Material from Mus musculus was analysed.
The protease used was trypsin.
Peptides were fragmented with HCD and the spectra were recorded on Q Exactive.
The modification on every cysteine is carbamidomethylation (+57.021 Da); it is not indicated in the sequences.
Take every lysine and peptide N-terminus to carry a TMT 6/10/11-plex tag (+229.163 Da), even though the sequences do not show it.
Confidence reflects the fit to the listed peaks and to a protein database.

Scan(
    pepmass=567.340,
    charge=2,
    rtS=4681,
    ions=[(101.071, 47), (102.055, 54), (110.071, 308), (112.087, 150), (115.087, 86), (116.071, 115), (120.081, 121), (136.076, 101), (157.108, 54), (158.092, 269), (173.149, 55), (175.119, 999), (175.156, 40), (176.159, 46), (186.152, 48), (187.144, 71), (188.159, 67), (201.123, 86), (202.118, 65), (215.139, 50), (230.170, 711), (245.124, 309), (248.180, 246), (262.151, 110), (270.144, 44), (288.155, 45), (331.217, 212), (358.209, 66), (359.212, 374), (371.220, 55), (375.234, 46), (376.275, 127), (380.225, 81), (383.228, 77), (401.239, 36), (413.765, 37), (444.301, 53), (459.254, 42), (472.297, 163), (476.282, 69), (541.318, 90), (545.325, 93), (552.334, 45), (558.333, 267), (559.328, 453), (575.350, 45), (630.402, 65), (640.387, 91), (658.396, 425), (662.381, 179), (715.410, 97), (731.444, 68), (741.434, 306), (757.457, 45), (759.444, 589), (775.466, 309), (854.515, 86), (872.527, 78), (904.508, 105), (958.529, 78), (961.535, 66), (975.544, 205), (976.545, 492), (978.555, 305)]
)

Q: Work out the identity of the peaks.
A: 175.12 [y1 +R], 262.15 [y2 +S], 375.23 [y3 +I], 476.28 [y4 +T], 575.35 [y5 +V], 662.38 [y6 +S], 775.47 [y7 +L], 359.21 [b1 +E], 472.30 [b2 +L], 559.33 [b3 +S], 658.40 [b4 +V], 759.44 [b5 +T], 872.53 [b6 +I], 157.11 [y1-H2O], 158.09 [y1-NH3], 245.12 [y2-NH3], 358.21 [y3-NH3], 459.25 [y4-NH3], 757.46 [y7-H2O], 541.32 [b3-H2O], 640.39 [b4-H2O], 741.43 [b5-H2O], 854.52 [b6-H2O], 331.22 [a1], 444.30 [a2], 630.40 [a4], 731.44 [a5], 558.33 [prec-H2O++], 187.14 [internal TI-CO], 201.12 [internal LS], 215.14 [internal TI], 270.14 [internal SVT-H2O], 288.16 [internal SVT], 401.24 [internal LSVT], 102.06 [E immonium], 112.09 [R-NH3 immonium], 230.17 [tag ion]

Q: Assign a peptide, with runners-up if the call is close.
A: ELSVTISR - confident